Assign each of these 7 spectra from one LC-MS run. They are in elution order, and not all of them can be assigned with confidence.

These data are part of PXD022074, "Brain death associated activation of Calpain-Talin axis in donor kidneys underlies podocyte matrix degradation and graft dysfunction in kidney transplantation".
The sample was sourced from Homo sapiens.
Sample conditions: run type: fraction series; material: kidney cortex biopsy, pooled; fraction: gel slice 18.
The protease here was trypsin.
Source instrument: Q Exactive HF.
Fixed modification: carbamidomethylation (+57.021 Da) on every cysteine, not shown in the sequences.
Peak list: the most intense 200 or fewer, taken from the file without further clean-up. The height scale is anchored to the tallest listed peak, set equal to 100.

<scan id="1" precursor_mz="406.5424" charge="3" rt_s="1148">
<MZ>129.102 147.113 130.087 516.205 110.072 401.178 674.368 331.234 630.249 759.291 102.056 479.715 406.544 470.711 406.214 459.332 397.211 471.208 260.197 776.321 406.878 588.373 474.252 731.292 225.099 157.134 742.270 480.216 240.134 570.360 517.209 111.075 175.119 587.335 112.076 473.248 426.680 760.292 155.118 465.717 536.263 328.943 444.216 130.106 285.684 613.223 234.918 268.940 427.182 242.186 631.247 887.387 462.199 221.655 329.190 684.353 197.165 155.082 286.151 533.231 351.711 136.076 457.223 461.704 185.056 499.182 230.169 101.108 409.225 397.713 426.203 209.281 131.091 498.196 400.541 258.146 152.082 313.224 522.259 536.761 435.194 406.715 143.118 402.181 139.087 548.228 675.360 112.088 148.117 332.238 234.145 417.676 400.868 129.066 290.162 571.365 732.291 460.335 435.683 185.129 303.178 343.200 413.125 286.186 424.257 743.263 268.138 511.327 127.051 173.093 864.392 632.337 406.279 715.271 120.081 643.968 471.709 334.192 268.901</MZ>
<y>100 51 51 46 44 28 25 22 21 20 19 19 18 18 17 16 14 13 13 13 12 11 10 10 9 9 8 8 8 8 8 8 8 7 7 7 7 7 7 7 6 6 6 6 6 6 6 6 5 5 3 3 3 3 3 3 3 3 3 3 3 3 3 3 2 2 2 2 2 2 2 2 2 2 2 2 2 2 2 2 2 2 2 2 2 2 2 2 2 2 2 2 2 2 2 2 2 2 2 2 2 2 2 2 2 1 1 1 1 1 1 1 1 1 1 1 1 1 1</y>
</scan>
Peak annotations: 147.11 -> y1 +K, 260.20 -> y2 +L, 331.23 -> y3 +A, 459.33 -> y4 +K, 230.17 -> y4++, 588.37 -> y5 +E, 351.71 -> y6++ +N, 409.23 -> y7++ +D, 286.15 -> b2 +(ac)-RS, 401.18 -> b3 +D, 516.21 -> b4 +D, 630.25 -> b5 +N, 759.29 -> b6 +E, 887.39 -> b7 +K, 479.72 -> b8++ +A, 536.26 -> b9++ +L, 129.10 -> y1-H2O, 130.09 -> y1-NH3, 242.19 -> y2-H2O, 313.22 -> y3-H2O, 221.66 -> y4-NH3++, 570.36 -> y5-H2O, 285.68 -> y5-H2O++, 343.20 -> y6-NH3++, 268.14 -> b2-H2O, 498.20 -> b4-H2O, 499.18 -> b4-NH3, 613.22 -> b5-NH3, 742.27 -> b6-NH3, 435.19 -> b7-H2O++, 435.68 -> b7-NH3++, 470.71 -> b8-H2O++, 731.29 -> a6, 400.54 -> prec-H2O+++, 400.87 -> prec-NH3+++, 406.54 -> prec+++, 157.13 -> internal-AL-CO, 185.13 -> internal-AL, 240.13 -> internal-EK-H2O, 258.15 -> internal-EK, 101.11 -> Imm-K, 102.06 -> Imm-E, 112.09 -> Imm-R-NH3, 130.11 -> y1-H2O iso1, 131.09 -> y1-NH3 iso1, 148.12 -> y1 iso1, 286.19 -> y5-H2O++ iso1, 332.24 -> y3 iso1, 402.18 -> b3 iso1, 406.88 -> prec+++ iso1, 460.34 -> y4 iso1, 480.22 -> b8++ iso1, 517.21 -> b4 iso1, 536.76 -> b9++ iso1, 571.37 -> y5-H2O iso1, 631.25 -> b5 iso1, 732.29 -> a6 iso1, 760.29 -> b6 iso1
Top candidate: (ac)-RSDDNEKALK
Probability correct: 85%
Runners-up: none of these (prob. 15%)

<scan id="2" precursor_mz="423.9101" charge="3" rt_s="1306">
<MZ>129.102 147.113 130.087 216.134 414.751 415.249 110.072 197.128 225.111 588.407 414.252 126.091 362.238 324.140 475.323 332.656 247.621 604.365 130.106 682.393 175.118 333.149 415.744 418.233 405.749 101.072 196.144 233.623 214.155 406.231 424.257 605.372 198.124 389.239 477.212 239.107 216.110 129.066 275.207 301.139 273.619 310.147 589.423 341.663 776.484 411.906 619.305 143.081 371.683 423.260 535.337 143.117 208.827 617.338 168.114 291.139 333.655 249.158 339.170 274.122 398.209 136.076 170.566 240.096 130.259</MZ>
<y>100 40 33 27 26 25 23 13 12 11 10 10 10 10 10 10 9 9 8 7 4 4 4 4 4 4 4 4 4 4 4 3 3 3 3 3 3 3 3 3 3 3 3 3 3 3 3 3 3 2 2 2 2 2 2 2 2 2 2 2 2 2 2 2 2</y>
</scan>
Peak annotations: 147.11 -> y1 +K, 275.21 -> y2 +K, 362.24 -> y3 +S, 475.32 -> y4 +L, 588.41 -> y5 +L, 776.48 -> y7 +ST, 247.62 -> b4++, 291.14 -> b5++ +S, 341.66 -> b6++ +T, 398.21 -> b7++ +L, 129.10 -> y1-H2O, 130.09 -> y1-NH3, 339.17 -> b3-H2O, 477.21 -> b4-NH3, 239.11 -> b4-NH3++, 332.66 -> b6-H2O++, 333.15 -> b6-NH3++, 143.12 -> a1, 418.23 -> prec-NH3+++, 110.07 -> Imm-H, 130.11 -> y1-H2O iso1
Top candidate: (ac)-KDAHSTLLSKK
Probability correct: 60%
Runners-up: K(ac)DAHSTLLSKK (prob. 5%); none of these (prob. 35%)

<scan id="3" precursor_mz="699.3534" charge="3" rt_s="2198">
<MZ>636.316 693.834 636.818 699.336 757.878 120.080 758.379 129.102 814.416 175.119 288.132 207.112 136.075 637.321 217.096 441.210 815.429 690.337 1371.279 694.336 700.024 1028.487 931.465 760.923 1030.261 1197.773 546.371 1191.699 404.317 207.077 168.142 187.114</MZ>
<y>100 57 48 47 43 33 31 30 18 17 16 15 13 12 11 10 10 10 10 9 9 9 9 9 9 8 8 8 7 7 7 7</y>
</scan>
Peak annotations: 175.12 -> y1 +R, 931.47 -> y8, 1028.49 -> y9 +P, 636.32 -> y11++ +SR, 693.83 -> y12++ +N(deam), 757.88 -> y13++ +K, 814.42 -> y14++ +I, 217.10 -> b2-H2O, 288.13 -> b3-H2O, 207.11 -> a2, 120.08 -> Imm-F, 136.08 -> Imm-Y, 636.82 -> y11++ iso1, 637.32 -> y11++ iso2, 694.34 -> y12++ iso1, 758.38 -> y13++ iso1
Top candidate: FSAYIKN(deam)SRPEANEALER
Probability correct: 90%
Runners-up: none close

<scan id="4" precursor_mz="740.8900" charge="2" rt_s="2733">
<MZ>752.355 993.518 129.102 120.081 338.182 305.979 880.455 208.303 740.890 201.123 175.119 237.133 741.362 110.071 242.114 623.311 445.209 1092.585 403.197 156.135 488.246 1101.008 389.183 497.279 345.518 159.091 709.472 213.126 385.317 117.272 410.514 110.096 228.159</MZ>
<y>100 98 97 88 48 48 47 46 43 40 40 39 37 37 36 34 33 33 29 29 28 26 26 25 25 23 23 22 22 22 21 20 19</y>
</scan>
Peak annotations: 175.12 -> y1 +R, 338.18 -> y2 +Y, 623.31 -> y5 +GVE, 752.36 -> y6 +E, 880.46 -> y7 +K, 993.52 -> y8 +L, 497.28 -> y8++, 1092.59 -> y9 +V, 242.11 -> b2 +(+26)-QS, 389.18 -> b3 +F, 488.25 -> b4 +V, 740.89 -> prec++, 120.08 -> Imm-F
Top candidate: (+26)-QSFVLKEGVEYR
Probability correct: 90%
Runners-up: none close

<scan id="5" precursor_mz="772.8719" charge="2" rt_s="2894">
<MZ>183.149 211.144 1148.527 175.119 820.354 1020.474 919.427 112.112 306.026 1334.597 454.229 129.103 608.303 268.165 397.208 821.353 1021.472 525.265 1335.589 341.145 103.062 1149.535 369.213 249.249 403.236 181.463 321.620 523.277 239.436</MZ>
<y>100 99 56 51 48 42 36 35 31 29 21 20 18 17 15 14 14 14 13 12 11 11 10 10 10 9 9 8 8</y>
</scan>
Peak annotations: 175.12 -> y1 +R, 820.35 -> y7, 919.43 -> y8 +V, 1020.47 -> y9 +T, 1148.53 -> y11 +GA, 1334.60 -> y13 +GE, 211.14 -> b2 +(+26)-LA, 268.17 -> b3 +G, 397.21 -> b4 +E, 454.23 -> b5 +G, 525.27 -> b6 +A, 608.30 -> b7-H2O, 112.11 -> a1, 183.15 -> a2, 369.21 -> a4, 821.35 -> y7 iso1, 1021.47 -> y9 iso1, 1149.54 -> y11 iso1
Top candidate: (+26)-LAGEGATVAACDLDR
Probability correct: 90%
Runners-up: none close

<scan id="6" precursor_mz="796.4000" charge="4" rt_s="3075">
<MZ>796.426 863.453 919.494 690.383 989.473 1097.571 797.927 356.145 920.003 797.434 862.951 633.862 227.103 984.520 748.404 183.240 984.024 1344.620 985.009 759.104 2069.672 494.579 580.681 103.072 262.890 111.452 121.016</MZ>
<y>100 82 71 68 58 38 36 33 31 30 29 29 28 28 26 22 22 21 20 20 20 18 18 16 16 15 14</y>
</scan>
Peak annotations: 633.86 -> y10++, 748.40 -> y12++ +DN, 863.45 -> y14++ +MV, 1097.57 -> y18++, 989.47 -> b9, 1344.62 -> b12 +PEE
Top candidate: KLNFNGEGEPEELMVDNWRPAQPLKN(deam)R
Probability correct: 40%
Runners-up: KLNFNGEGEPEELMVDNWRPAQ(deam)PLKNR (prob. 10%); KLNFNGEGEPEELMVDN(deam)WRPAQPLKNR (prob. 5%); none of these (prob. 45%)

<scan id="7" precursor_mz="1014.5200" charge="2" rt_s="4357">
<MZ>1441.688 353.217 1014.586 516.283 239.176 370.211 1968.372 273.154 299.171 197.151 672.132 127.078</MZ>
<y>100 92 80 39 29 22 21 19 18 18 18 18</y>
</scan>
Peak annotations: 1441.69 -> y13, 239.18 -> b2 +(+26)-VL, 353.22 -> b3 +N, 516.28 -> b4 +Y, 370.21 -> internal-QQL
Top candidate: (+26)-VLNYAPGPLDTDMQQLAR
Probability correct: 40%
Runners-up: none of these (prob. 60%)